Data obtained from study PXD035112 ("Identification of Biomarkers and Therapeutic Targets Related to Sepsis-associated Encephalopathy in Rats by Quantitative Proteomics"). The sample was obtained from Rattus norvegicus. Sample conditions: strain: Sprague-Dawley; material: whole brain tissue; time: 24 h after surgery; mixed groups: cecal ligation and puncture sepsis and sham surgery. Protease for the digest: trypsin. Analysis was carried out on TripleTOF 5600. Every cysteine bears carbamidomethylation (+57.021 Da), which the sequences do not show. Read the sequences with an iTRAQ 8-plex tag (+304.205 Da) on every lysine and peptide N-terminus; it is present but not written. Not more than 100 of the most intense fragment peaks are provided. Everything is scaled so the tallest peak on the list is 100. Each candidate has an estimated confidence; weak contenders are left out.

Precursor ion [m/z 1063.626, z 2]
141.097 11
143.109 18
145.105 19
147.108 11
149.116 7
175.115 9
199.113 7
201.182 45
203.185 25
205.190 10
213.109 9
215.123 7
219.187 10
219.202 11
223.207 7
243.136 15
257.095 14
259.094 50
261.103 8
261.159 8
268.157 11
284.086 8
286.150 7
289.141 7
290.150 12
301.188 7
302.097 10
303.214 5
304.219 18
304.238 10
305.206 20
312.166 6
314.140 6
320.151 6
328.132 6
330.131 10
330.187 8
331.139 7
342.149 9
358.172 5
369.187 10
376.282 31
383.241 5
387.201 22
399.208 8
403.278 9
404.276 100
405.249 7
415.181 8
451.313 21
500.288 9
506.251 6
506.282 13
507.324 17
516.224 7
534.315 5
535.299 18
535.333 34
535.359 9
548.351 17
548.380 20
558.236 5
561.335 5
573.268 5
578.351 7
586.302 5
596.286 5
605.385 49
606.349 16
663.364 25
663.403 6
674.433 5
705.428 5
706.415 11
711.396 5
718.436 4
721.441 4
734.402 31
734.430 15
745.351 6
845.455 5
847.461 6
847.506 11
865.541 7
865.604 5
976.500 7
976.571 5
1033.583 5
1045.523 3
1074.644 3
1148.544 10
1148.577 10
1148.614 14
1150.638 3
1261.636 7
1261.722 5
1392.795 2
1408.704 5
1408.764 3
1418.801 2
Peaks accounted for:
284.086  int(EGD-H2O)
302.097  int(EGD)
331.139  int(MAGA)
376.282  a1
404.276  b1
415.181  int(LEGD)
451.313  y1
507.324  a2
548.380  y2
578.351  a3
605.385  y3
606.349  b3
663.364  b4
706.415  a5
734.430  b5
847.506  b6
865.541  y5
1033.583  b8
1148.577  b9
1261.722  y9-H2O
1392.795  y10
1408.764  b11
First choice: VMAGALEGDIFIGPK - possible / VMAGALEGDLFIGPK - possible
These differ only by I and L, which have the same mass.
Precursor neutral mass: 2125.237 Da